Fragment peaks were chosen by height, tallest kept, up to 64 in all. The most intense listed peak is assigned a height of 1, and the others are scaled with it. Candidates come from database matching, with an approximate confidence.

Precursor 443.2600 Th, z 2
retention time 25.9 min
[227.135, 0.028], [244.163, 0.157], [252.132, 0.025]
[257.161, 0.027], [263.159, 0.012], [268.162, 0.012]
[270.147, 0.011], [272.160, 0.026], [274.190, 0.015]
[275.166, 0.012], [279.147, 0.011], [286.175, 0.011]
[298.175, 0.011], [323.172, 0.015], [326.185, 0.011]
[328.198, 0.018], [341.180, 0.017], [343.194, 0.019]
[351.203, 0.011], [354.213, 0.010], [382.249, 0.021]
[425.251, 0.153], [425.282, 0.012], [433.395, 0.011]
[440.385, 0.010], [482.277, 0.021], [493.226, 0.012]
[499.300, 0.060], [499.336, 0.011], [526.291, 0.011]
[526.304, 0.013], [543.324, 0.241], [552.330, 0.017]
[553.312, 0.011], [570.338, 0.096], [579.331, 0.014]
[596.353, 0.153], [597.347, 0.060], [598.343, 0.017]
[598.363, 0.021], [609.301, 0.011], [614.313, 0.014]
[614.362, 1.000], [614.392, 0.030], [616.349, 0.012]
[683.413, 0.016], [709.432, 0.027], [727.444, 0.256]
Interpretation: (cam)-TLATPAVR [90%]
PTMs: carbamidomethylation on the N-terminus; Molecular formula: C38H68N12O12; Theoretical neutral mass: 884.5080 Da; Mass error: -2.8 ppm; Cleavages seen: 4 of 7; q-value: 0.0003; Source protein: Lipoamide acyltransferase component of branched-chain alpha-keto acid dehydrogenase complex, mitochondrial (DBT, P11182); Residues: 171-178; Taxon: Homo sapiens; Residues whose order the peaks leave open: T4-A6, V7-R8
Labelled peaks: 274.190 y2+ | 543.324 y5+ | 614.362 y6+ | 727.444 y7+ | 272.160 b2+ | 343.194 b3+ | 257.161 y2-NH3+ | 328.198 y3-NH3+ | 425.251 y4-NH3+ | 263.159 y5-H2O++ | 596.353 y6-H2O+ | 709.432 y7-H2O+ | 244.163 a2+ | 252.132 int ATP-H2O | 270.147 int ATP | 286.175 int LAT | 341.180 int ATPA

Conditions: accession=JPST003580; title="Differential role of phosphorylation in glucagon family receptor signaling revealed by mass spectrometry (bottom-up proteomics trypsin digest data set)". Derived from Homo sapiens. enzyme=trypsin.